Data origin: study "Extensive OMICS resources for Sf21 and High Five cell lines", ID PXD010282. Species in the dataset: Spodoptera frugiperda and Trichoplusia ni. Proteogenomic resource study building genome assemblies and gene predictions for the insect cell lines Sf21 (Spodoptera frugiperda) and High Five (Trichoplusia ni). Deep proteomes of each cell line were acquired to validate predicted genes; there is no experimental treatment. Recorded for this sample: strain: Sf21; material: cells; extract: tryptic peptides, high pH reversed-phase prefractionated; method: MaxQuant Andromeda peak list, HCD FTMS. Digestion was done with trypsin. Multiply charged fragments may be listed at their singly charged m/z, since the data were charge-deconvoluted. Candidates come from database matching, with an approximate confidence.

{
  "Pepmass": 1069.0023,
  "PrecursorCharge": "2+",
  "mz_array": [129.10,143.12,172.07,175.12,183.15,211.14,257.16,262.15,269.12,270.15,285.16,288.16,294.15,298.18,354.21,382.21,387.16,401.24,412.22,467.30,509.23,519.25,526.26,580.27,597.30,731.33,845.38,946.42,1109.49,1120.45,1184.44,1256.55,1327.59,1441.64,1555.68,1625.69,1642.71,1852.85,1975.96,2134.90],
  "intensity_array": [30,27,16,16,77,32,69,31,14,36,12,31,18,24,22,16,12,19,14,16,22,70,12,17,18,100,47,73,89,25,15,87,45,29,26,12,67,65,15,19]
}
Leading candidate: GGGIPISNNAFYTNPDQESR (prob. 0.99)
Modified residues: none
Theoretical neutral mass: 2135.9872 Da
Explained intensity: 78%
Organism: Spodoptera frugiperda
Neutral mass: 2135.990 Da
Peak labels: 172.07 = b3; 175.12 = y1; 183.15 = IP-CO internal; 211.14 = IP internal; 257.16 = a4; 262.15 = y2; 285.16 = b4; 298.18 = PIS internal; 354.21 = a5; 382.21 = b5; 387.16 = SNNA internal; 412.22 = PISN internal; 519.25 = y4; 526.26 = PISNN internal; 597.30 = PISNNA internal; 731.33 = y6; 845.38 = y7; 946.42 = y8; 1109.49 = y9; 1256.55 = y10; 1327.59 = y11; 1441.64 = y12; 1555.68 = y13; 1625.69 = y14-NH3; 1642.71 = y14; 1852.85 = y16